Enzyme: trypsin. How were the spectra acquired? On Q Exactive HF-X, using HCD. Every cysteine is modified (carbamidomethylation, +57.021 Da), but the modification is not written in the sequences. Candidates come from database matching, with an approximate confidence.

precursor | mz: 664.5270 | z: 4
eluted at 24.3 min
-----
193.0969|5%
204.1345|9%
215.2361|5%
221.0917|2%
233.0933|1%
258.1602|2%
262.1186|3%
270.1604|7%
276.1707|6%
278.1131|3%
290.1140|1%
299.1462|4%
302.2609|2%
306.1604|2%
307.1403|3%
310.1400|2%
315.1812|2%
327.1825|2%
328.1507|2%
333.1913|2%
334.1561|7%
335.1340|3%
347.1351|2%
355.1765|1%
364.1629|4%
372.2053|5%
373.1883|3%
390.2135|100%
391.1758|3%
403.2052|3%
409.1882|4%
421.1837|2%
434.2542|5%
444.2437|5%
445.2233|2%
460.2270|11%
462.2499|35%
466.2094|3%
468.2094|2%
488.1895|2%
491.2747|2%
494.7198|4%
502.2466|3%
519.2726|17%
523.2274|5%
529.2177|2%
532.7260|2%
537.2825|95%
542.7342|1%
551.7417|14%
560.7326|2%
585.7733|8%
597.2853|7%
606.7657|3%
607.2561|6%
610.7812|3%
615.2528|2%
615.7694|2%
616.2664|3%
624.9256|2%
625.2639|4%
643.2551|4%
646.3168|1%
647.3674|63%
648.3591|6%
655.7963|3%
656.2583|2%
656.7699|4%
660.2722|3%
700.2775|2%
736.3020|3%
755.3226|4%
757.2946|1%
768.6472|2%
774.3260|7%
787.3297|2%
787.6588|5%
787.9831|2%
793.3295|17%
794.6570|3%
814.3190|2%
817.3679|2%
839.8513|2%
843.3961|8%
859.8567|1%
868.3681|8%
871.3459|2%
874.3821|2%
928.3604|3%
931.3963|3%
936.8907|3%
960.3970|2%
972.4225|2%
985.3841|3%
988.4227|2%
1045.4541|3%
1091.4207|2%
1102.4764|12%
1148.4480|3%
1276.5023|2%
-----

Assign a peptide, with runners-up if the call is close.
- GGYGGGGGGYHGGGGGGYQGGGGGGYHGGGGGR (near certain)

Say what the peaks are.
b3+	278.1131
y7++	299.1462
a4+	307.1403
b4+	335.1340
y5+	403.2052
y9++	409.1882
y6+	460.2270
y11++	466.2094
b7-H2O+	488.1895
y12++	494.7198
y13++	523.2274
y14++	551.7417
y7+	597.2853
y15-NH3++	607.2561
y15++	615.7694
y15++ isotope	616.2664
y23+++	624.9256
parent-NH3++++	660.2722
y27+++	736.3020
y28+++	755.3226
y29+++	774.3260
y30+++	793.3295
y9+	817.3679
y21++	839.8513
y22-NH3++	859.8567
y22++	868.3681
y10+	874.3821
y11+	931.3963
y23++	936.8907
y12+	988.4227
y13+	1045.4541
b14+	1091.4207
y14+	1102.4764
b15+	1148.4480

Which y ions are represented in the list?
y5, y6, y7, y9, y10, y11, y12, y13, y14, y15, y21, y22, y23, y27, y28, y29 and y30.